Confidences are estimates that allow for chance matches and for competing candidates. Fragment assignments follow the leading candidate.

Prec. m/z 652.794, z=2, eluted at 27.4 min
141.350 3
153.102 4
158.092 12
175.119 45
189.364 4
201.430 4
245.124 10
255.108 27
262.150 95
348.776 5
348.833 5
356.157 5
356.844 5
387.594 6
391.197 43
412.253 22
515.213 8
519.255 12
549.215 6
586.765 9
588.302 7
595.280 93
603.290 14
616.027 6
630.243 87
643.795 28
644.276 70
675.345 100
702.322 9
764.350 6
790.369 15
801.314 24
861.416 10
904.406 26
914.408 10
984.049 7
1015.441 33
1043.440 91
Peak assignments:
- 675.35: y6
- 262.15: y2
- 595.28: y10^2+
- 1043.44: b9
- 630.24: b5
- 644.28: precursor-17^2+
- 175.12: y1
- 391.20: y3
- 1015.44: y9-18
- 643.80: precursor-18^2+
- 255.11: b2-17
- 904.41: y8
- 801.31: b7
- 790.37: y7
- 158.09: y1-17
- 914.41: b8
- 245.12: y2-17
- 586.77: y10-17^2+
- 515.21: b4
Hits:
- DRENDGNLESR, probability 99%
Molecular formula: C49H81N19O23
Monoisotopic mass: 1303.5753 Da
Matched intensity: 85%
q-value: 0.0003
Precursor neutral mass: 1303.573 Da

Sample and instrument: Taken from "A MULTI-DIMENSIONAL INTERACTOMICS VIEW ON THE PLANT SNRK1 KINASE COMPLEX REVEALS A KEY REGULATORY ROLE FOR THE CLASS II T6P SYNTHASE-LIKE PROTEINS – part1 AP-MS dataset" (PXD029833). This sample is of Arabidopsis thaliana origin. Enzyme used for proteolysis: trypsin.